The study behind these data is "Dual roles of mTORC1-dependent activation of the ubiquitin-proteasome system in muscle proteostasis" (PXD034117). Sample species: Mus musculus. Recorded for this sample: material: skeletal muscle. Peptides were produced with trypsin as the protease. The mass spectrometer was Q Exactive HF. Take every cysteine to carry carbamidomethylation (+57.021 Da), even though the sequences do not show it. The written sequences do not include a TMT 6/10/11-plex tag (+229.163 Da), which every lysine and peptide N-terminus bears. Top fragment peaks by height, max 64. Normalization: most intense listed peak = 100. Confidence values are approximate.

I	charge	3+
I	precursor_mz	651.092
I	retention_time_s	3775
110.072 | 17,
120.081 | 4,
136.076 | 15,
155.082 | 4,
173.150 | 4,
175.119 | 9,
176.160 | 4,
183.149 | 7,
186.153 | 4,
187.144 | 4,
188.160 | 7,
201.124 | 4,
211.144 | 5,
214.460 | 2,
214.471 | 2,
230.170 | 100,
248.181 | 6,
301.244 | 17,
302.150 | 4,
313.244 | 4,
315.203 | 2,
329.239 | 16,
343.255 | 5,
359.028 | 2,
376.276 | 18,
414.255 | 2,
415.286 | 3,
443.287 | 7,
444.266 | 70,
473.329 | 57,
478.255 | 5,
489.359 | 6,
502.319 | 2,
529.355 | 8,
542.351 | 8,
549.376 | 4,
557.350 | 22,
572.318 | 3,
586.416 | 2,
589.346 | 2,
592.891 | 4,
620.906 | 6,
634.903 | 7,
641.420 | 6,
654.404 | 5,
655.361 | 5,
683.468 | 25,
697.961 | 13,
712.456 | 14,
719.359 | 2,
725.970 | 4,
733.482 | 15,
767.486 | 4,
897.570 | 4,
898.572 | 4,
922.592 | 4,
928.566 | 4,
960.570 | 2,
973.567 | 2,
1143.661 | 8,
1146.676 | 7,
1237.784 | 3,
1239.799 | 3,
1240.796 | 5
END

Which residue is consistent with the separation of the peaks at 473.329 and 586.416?
The gap equals 113.087 and corresponds to leucine or isoleucine (L/I), which has a residue mass of 113.084.

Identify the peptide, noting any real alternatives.
VDIPISGKPLPK 99%

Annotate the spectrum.
mz,ion
183.149,int(IP-CO)
201.124,int(IS)
211.144,int(IP)
230.170,cleaved tag
301.244,a1
329.239,b1
376.276,y1
415.286,int(GK)
444.266,b2
473.329,y2
502.319,int(SGK)
529.355,a3
549.376,y6++
557.350,b3
586.416,y3
592.891,y7++
634.903,b8++
654.404,b4
683.468,y4
697.961,y9++
712.456,int(PISGK)
767.486,b5

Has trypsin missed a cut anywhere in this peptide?
No missed cleavages.

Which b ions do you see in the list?
b1, b2, b3, b4, b5 and b8.

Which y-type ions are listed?
y1, y2, y3, y4, y6, y7 and y9.